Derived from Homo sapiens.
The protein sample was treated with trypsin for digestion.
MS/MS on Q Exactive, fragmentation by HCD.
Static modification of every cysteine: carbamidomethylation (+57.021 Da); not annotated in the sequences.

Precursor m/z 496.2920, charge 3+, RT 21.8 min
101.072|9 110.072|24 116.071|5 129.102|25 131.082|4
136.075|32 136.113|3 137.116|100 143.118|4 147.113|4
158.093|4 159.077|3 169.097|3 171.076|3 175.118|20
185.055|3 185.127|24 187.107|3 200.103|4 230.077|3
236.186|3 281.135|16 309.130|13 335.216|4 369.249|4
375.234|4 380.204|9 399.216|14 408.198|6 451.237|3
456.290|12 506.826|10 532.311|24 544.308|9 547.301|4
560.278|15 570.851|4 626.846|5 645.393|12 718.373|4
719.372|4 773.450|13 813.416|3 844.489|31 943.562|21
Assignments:
185.127,y1
369.249,y3
532.311,y4
645.393,y5
773.450,y6
844.489,y7
943.562,y8
236.186,b2
544.308,b6
309.130,GGGH internal
101.072,Q immonium
110.072,H immonium
136.075,Y immonium
Suggested sequence: VK(+8)GGGHVAQIYAIR(+10)
Estimated confidence: 99%
Close rivals: none close
Modifications: a heavy SILAC label on K2 and a heavy SILAC label on R14 | Formula: C54[13C]12H109N15[15N]6O17 | Calculated mass: 1485.8535 Da | Precursor error: +0.5 ppm | Matched intensity: 42% | Cleavages seen: 8 of 13 | Protein: Small ribosomal subunit protein uS9 (RPS16, P62249) | Protein positions: 72-85 | Observed mass: 1485.854 Da